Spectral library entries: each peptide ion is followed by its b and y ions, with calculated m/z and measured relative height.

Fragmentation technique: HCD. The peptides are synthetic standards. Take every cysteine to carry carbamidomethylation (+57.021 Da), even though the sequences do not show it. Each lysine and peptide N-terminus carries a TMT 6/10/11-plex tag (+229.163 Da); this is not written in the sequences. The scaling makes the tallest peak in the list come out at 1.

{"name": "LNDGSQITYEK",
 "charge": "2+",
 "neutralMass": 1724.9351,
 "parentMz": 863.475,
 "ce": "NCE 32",
 "mz": [343.254,376.276,457.297,505.318,572.324,629.346,668.382,716.378,769.429,844.436,882.513,957.520,1010.572,1058.568,1097.604,1154.625,1221.631,1269.652,1350.674,1383.695],
 "intensity": [0.31,0.48,0.14,0.23,1.00,0.07,0.26,0.10,0.41,0.33,0.14,0.25,0.08,0.19,0.07,0.66,0.10,0.12,0.19,0.23],
 "annotation": ["b1","y1","b2","y2","b3","b4","y3","b5","y4","b6","y5","b7","y6","b8","y7","y8","b9","y9","b10","y10"]}

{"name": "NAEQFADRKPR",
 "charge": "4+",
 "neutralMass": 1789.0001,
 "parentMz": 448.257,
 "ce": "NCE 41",
 "mz": [175.119,262.515,272.172,315.218,344.213,393.269,415.250,416.245,486.301,539.303,544.293,559.835,581.296,672.351,688.386,723.904],
 "intensity": [1.00,0.23,0.24,0.06,0.72,0.15,0.85,0.16,0.16,0.17,0.61,0.14,0.06,0.22,0.08,0.11],
 "annotation": ["y1","y4³⁺","y2","y3²⁺","b1","y4²⁺","b2","y8³⁺","y6²⁺","b10³⁺","b3","y7²⁺","b8²⁺","b4","y9²⁺","y10²⁺"]}

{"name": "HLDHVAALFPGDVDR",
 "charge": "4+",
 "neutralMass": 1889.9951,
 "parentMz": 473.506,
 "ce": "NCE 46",
 "mz": [175.119,290.146,298.174,329.661,366.703,389.214,416.237,451.756,480.313,487.274,504.241,561.263,595.340,658.315,732.399,831.467],
 "intensity": [0.31,0.04,0.08,0.04,1.00,0.21,0.21,0.18,0.10,0.02,0.06,0.27,0.59,0.13,0.23,0.01],
 "annotation": ["y1","y2","b3²⁺","y6²⁺","b4²⁺","y3","b5²⁺","b6²⁺","b2","b7²⁺","y4","y5","b3","y6","b4","b5"]}

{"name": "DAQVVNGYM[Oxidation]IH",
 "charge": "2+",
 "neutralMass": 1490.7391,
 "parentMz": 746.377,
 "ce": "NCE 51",
 "mz": [156.077,269.161,345.197,416.234,544.293,643.361,742.430,856.473,913.494],
 "intensity": [1.00,0.05,0.38,0.35,0.98,0.39,0.09,0.06,0.04],
 "annotation": ["y1","y2","b1","b2","b3","b4","b5","b6","b7"]}

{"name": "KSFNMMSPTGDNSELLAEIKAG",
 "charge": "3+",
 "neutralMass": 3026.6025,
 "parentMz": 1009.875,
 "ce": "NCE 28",
 "mz": [468.289,504.334,533.810,587.428,599.330,617.418,642.846,741.896,746.461,770.407,817.498,827.920,872.470,884.942,915.986,928.458,930.582,981.506,992.979,1043.666,1049.521,1066.612,1106.063,1141.582,1172.709,1197.652,1206.103,1259.741,1262.645,1284.684,1373.784,1545.832,1743.933],
 "intensity": [0.05,0.57,0.17,0.11,0.50,0.44,0.97,0.25,0.56,0.21,0.93,0.77,0.60,0.30,0.25,0.23,0.68,0.12,1.00,0.30,0.86,0.12,0.51,0.26,0.17,0.25,0.27,0.15,0.11,0.37,0.18,0.09,0.06],
 "annotation": ["b4²⁺","y3","b5²⁺","b1","b6²⁺","y4","b7²⁺","b9²⁺","y5","b10²⁺","y6","b11²⁺","y15²⁺","b12²⁺","y16²⁺","b13²⁺","y7","y17²⁺","b14²⁺","y8","b15²⁺","b5","b16²⁺","b17²⁺","y9","b6","b18²⁺","y10","b19²⁺","b7","y11","y13","y15"]}